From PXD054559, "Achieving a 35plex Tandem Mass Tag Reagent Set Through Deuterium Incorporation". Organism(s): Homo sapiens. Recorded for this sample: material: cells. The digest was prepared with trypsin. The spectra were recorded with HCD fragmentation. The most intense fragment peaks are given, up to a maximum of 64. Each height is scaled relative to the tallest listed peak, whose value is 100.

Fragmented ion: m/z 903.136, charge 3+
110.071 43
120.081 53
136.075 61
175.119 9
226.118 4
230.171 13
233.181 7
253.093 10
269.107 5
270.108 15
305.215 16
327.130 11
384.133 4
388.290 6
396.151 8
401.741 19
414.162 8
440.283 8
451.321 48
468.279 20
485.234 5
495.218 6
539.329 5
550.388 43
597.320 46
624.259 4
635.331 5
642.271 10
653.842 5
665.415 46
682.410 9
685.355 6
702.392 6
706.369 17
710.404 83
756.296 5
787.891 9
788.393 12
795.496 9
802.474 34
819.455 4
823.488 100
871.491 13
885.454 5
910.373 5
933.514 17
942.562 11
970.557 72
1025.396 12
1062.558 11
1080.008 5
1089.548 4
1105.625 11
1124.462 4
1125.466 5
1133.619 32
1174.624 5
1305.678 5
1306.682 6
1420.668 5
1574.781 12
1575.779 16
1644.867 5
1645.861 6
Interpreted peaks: 451.321 y1, 550.388 y2, 665.415 y3, 802.474 y4, 401.741 y4++, 933.514 y5, 1062.558 y6, 1305.678 y9, 1574.781 y12, 787.891 y12++, 468.279 b1, 597.320 b2, 710.404 b3, 823.488 b4, 970.557 b5, 1133.619 b6, 440.283 a1, 682.410 a3, 795.496 a4, 942.562 a5, 1105.625 a6, 253.093 int HD, 269.107 int MH, 270.108 int PGD, 327.130 int PGDG, 384.133 int MHD, 414.162 int PGDGS, 110.071 H immonium, 120.081 F immonium, 136.075 Y immonium, 305.215 intact tag, 788.393 y12++ 13C, 1306.682 y9 13C, 1575.779 y12 13C
ID: [TMTpro]-YELLFYPGDGSVEMHDVK[TMTpro] - very strong
Monoisotopic mass: 2706.3860 Da
Explained intensity: 82%
Source protein: Nucleoside diphosphate kinase homolog 7 (NME7, Q9Y5B8)
Species: Homo sapiens
Observed mass: 2706.386 Da
Stretches of unproven order: P7-D9, G10-V12